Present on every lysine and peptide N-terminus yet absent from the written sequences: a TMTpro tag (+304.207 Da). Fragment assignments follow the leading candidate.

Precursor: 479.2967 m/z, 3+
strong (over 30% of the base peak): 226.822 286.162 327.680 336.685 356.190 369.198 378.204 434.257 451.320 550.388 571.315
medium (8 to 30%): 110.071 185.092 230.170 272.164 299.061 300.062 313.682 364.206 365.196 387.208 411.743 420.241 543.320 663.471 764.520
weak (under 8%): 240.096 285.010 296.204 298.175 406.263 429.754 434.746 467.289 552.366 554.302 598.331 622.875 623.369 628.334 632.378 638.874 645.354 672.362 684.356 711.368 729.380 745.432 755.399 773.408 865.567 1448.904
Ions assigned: 550.388 y2, 378.204 b4-H2O++, 451.320 y1, 434.257 b1, 286.162 b2++, 327.680 b3-H2O++, 336.685 b3++, 571.315 b2, 110.071 imm H, 663.471 y3, 387.208 b4++, 764.520 y4, 543.320 a2, 406.263 a1, 434.746 b5-H2O++, 773.408 b4, 865.567 y5, 672.362 b3, 755.399 b4-H2O
Possible peptides:
#1 EHTTIVK, probability 99%
Formula: C52[13C]14H112N12[15N]4O18 | Precursor error: -0.6 ppm | Explained intensity: 66% | Bonds covered: 6 of 6 | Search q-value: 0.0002 | Precursor neutral mass: 1434.868 Da

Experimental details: Proteolysis was carried out with trypsin. Instrument for these spectra: Orbitrap Fusion Lumos.